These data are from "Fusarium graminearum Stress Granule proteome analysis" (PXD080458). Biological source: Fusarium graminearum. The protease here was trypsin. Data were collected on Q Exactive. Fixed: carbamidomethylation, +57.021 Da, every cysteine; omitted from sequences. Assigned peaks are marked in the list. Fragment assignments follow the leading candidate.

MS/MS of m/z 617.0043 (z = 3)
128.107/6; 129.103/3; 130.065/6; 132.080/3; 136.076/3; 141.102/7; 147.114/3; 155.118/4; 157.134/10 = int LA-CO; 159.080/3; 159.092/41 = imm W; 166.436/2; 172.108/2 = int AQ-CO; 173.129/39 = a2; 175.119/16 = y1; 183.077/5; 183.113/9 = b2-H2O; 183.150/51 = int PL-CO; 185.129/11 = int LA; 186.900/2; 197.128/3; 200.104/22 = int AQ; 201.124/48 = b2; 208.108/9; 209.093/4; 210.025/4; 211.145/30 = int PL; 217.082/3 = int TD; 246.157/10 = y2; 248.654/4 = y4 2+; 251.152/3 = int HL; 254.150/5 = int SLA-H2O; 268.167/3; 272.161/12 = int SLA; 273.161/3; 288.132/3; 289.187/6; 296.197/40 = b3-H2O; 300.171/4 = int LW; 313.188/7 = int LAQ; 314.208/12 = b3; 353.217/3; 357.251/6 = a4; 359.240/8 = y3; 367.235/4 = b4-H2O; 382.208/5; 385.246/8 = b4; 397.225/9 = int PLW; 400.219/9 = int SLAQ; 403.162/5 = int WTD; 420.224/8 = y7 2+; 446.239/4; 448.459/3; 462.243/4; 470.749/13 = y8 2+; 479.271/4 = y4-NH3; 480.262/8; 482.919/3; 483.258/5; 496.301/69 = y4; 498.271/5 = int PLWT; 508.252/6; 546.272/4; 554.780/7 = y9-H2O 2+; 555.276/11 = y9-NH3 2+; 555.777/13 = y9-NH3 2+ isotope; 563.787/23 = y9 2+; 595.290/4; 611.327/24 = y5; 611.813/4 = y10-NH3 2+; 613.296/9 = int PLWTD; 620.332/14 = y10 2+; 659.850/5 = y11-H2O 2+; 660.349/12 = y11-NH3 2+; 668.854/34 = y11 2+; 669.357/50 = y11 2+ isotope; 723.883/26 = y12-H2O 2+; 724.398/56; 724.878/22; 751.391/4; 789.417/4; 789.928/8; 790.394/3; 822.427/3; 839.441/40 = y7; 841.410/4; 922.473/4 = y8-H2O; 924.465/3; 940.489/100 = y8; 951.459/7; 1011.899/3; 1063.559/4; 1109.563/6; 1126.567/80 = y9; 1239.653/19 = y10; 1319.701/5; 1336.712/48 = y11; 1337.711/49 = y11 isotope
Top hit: LSLAQPLWTDIDHLAR (confident)
Modifications: none
Theoretical neutral mass: 1847.9894 Da
Matched intensity: 81%
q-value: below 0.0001
Residues the ladder does not order: L1-S2, D10-I11